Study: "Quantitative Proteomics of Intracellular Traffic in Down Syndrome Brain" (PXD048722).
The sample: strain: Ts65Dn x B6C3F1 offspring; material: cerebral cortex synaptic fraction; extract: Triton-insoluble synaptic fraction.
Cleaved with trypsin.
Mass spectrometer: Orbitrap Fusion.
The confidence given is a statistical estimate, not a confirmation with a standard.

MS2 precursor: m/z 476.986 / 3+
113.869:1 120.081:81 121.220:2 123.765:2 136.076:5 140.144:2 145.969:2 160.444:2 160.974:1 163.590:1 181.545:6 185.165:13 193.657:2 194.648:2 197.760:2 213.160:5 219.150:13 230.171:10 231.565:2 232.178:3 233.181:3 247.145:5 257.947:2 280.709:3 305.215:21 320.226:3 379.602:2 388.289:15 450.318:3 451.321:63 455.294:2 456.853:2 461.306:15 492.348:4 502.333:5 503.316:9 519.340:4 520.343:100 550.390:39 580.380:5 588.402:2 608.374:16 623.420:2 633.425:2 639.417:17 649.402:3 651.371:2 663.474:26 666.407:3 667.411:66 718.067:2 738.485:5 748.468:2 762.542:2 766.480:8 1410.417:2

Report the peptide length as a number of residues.
Residue count: 7.

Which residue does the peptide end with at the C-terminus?
Lysine [K].

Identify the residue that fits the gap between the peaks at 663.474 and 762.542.
The spacing of 99.068 matches valine (V), whose residue mass is 99.068.

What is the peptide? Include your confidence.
{"SK(tmtpro)FVLVK(tmtpro)": "almost certain"}

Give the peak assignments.
m/z 120.08: imm. F
m/z 185.17: int(VL-CO)
m/z 213.16: int(VL)
m/z 219.15: int(FV-CO)
m/z 247.15: int(FV)
m/z 305.22: tag ion
m/z 451.32: y_1
m/z 492.35: a_2
m/z 502.33: b_2-H2O
m/z 503.32: b_2-NH3
m/z 520.34: b_2
m/z 550.39: y_2
m/z 580.38: int(K(tmtpro)F)
m/z 639.42: a_3
m/z 649.40: b_3-H2O
m/z 663.47: y_3
m/z 667.41: b_3
m/z 738.49: a_4
m/z 748.47: b_4-H2O
m/z 762.54: y_4
m/z 766.48: b_4